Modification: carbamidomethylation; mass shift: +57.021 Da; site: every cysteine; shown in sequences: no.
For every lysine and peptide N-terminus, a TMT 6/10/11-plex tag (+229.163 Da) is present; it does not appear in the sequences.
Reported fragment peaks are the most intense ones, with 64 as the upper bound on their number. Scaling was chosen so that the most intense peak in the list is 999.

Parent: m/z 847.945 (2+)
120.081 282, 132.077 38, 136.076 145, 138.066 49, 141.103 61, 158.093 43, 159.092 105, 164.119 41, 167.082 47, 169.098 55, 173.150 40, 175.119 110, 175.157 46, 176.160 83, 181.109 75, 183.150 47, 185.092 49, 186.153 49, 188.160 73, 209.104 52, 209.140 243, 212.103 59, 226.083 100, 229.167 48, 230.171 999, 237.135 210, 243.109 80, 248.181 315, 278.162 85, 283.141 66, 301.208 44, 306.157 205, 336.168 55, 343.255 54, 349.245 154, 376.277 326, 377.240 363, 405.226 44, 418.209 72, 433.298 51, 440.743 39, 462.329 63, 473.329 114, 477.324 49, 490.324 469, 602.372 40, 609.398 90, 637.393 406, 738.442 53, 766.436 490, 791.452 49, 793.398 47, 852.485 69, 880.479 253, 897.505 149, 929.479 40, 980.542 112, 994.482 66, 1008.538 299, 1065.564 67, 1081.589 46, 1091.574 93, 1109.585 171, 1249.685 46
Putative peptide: FLFENQTPAHVY
Reliability: 99%
Mods: only the fixed ones
Formula: C78[13C]4H116N17[15N]O21
Theoretical neutral mass: 1693.8667 Da
Matched intensity: 58%
Bond coverage: 8 of 11
Protein: U2 snRNP-associated SURP motif-containing protein (U2surp, Q6NV83)
Location: 461-472
Organism: Mus musculus
Specificity: one end was not made by the enzyme
Peaks accounted for:
120.081 282 <imm(F)>, 132.077 38 <n/a>, 136.076 145 <imm(Y)>, 138.066 49 <n/a>, 141.103 61 <n/a>, 158.093 43 <n/a>, 159.092 105 <n/a>, 164.119 41 <n/a>, 167.082 47 <n/a>, 169.098 55 <n/a>, 173.150 40 <n/a>, 175.119 110 <n/a>, 175.157 46 <n/a>, 176.160 83 <n/a>, 181.109 75 <n/a>, 183.150 47 <n/a>, 185.092 49 <n/a>, 186.153 49 <n/a>, 188.160 73 <n/a>, 209.104 52 <n/a>, 209.140 243 <n/a>, 212.103 59 <n/a>, 226.083 100 <n/a>, 229.167 48 <n/a>, 230.171 999 <intact tag>, 237.135 210 <n/a>, 243.109 80 <n/a>, 248.181 315 <n/a>, 278.162 85 <n/a>, 283.141 66 <n/a>, 301.208 44 <n/a>, 306.157 205 <PAH internal>, 336.168 55 <n/a>, 343.255 54 <n/a>, 349.245 154 <a1+>, 376.277 326 <n/a>, 377.240 363 <b1+>, 405.226 44 <PAHV internal>, 418.209 72 <y3+>, 433.298 51 <n/a>, 440.743 39 <n/a>, 462.329 63 <a2+>, 473.329 114 <n/a>, 477.324 49 <n/a>, 490.324 469 <b2+>, 602.372 40 <n/a>, 609.398 90 <a3+>, 637.393 406 <b3+>, 738.442 53 <a4+>, 766.436 490 <b4+>, 791.452 49 <n/a>, 793.398 47 <n/a>, 852.485 69 <a5+>, 880.479 253 <b5+>, 897.505 149 <n/a>, 929.479 40 <n/a>, 980.542 112 <a6+>, 994.482 66 <n/a>, 1008.538 299 <b6+>, 1065.564 67 <n/a>, 1081.589 46 <a7+>, 1091.574 93 <b7-H2O+>, 1109.585 171 <b7+>, 1249.685 46 <n/a>

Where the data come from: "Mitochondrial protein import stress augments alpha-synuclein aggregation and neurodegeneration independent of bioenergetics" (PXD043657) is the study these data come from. Sample: Mus musculus. Sample details: material: spinal cord, Triton X-100 insoluble fraction; extract: 0.5% Triton X-100 insoluble fraction. Enzyme: trypsin. Spectrometer: Orbitrap Fusion Lumos.